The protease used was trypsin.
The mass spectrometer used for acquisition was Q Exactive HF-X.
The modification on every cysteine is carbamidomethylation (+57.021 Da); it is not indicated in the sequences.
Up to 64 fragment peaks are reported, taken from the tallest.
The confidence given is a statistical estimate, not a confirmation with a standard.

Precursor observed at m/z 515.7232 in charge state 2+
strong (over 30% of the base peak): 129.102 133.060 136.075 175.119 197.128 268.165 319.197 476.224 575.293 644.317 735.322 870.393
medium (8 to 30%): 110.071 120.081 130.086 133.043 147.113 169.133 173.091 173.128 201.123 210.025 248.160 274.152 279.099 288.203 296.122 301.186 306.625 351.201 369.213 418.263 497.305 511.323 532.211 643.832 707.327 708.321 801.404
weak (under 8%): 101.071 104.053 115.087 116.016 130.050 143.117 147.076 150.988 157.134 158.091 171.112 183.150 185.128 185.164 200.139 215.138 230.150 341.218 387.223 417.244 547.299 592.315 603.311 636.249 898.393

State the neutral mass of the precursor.
The m/z less the proton mass (1.00728), all multiplied by 2, is 1029.432 Da.

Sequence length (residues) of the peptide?
8 residues long.

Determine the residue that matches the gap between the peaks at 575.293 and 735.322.
The spacing of 160.029 matches cysteine (C) with carbamidomethylation, whose residue mass is 160.031.

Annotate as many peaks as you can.
133.060 y(1); 296.122 y(2); 476.224 b(4); 575.293 b(5); 735.322 b(6); 898.393 b(7); 279.099 y(2)-NH3; 547.299 a(5); 707.327 a(6); 870.393 a(7); 120.081 immonium F; 133.043 immonium C(cam); 136.075 immonium Y

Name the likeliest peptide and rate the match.
GRFDVCYN
How sure: 0.95
Not ruled out: n/a

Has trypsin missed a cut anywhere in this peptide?
1 (after R2).

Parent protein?
Uncharacterized protein (DPMN_115160, A0A9D4KKP6, Dreissena polymorpha), residues 174 to 181.

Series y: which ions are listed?
y1 and y2.

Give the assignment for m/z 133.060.
That peak, m/z 133.060, is y(1): the last residue (N), charge 1+.